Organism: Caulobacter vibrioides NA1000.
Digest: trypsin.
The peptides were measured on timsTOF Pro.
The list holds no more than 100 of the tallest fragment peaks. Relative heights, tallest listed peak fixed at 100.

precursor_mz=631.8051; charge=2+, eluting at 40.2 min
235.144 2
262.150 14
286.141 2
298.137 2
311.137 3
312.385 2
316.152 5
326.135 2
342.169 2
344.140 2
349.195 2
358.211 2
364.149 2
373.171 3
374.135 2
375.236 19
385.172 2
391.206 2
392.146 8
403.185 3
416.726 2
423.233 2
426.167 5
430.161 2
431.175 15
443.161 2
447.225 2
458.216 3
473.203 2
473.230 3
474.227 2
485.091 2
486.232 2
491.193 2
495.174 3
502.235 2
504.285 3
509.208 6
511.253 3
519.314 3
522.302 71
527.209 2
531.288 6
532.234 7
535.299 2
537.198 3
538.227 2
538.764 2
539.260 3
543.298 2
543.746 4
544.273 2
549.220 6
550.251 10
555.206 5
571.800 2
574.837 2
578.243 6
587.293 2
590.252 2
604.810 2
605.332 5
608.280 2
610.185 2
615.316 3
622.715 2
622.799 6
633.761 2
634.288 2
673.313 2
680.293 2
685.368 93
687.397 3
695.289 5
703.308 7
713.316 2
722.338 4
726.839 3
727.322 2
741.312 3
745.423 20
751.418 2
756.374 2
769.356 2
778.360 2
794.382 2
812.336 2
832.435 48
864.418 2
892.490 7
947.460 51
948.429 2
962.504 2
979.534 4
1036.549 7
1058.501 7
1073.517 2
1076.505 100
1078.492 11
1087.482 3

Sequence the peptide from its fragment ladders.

The precursor ion at m/z 631.8051 carries charge 2+, so its neutral mass is 1261.596 Da.

y ladder from the C-terminus, baseline water + proton = 19.018:
y2 262.150: +243.132 = a gap that could be D + K, or R + S
y3 375.236: +113.086 = L/I
y4 522.302: +147.066 = F
y5 685.368: +163.066 = Y
y6 832.435: +147.067 = F
y7 947.460: +115.025 = D
y8 1076.505: +129.045 = E
Remainder from the last y ion to MH+: 186.10 = a gap that could be W, or S + V

The b ladder begins at 1.007 (a proton) and is read from the N-terminus:
b 316.152: +315.145 = a gap that this step does not resolve
b 431.175: +115.023 = D
b 578.243: +147.068 = F
b 741.312: +163.069 = Y

Together the steps give [186.10 Da]EDFYFL[243.132 Da], with each open stretch written as its mass. I and L are not distinguished.

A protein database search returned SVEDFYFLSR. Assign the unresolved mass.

186.10: SV, 186.100 by calculation
243.132: SR, 243.133 by calculation
Total: 1261.598 Da calculated, 1261.596 Da from the precursor.

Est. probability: 99%
Peak identities:
* 262.150 = y2
* 298.137 = b3-H2O
* 311.137 = internal FY
* 316.152 = b3
* 358.211 = y3-NH3
* 374.135 = internal EDF-H2O
* 375.236 = y3
* 392.146 = internal EDF
* 403.185 = a4
* 416.726 = y6^2
* 426.167 = internal DFY
* 431.175 = b4
* 474.227 = y7^2
* 504.285 = y4-H2O
* 511.253 = internal YFLS
* 522.302 = y4
* 538.764 = y8^2
* 550.251 = a5
* 555.206 = internal EDFY
* 578.243 = b5
* 622.799 = prec-H2O^2
* 685.368 = y5
* 713.316 = a6
* 741.312 = b6
* 832.435 = y6
* 947.460 = y7
* 1058.501 = y8-H2O
* 1076.505 = y8